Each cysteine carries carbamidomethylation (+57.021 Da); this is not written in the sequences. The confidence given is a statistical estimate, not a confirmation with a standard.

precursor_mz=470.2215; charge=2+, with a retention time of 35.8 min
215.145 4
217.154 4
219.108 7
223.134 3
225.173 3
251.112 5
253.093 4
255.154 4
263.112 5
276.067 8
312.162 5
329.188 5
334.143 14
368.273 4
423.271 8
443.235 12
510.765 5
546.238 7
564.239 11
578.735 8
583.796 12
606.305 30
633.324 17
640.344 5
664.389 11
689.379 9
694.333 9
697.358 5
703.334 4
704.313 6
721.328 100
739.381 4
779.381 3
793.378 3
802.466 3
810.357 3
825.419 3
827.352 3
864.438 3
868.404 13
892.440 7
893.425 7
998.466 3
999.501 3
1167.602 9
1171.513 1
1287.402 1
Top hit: AFDYNGPR (prob. 0.99)
Mass error: +4.1 ppm
Backbone bonds with an ion: 5 of 7
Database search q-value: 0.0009
Observed mass: 938.428 Da
Residues whose order the peaks leave open: G6-R8
Matched peaks: 329.188: y3 | 443.235: y4 | 606.305: y5 | 721.328: y6 | 868.404: y7 | 334.143: b3 | 312.162: y3-NH3 | 704.313: y6-NH3

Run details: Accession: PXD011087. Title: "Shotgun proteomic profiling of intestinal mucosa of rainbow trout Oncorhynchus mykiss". Sample species: Oncorhynchus mykiss. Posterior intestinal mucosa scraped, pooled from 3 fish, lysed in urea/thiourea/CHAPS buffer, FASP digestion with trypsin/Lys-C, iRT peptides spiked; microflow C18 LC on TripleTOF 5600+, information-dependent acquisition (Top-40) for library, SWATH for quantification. Sample details: material: posterior intestinal mucosa; treatment: mock exposure (sterile tryptic soya broth); time: 3 days post exposure; extract: FASP tryptic digest. Proteolysis: trypsin. Acquired on TripleTOF 5600.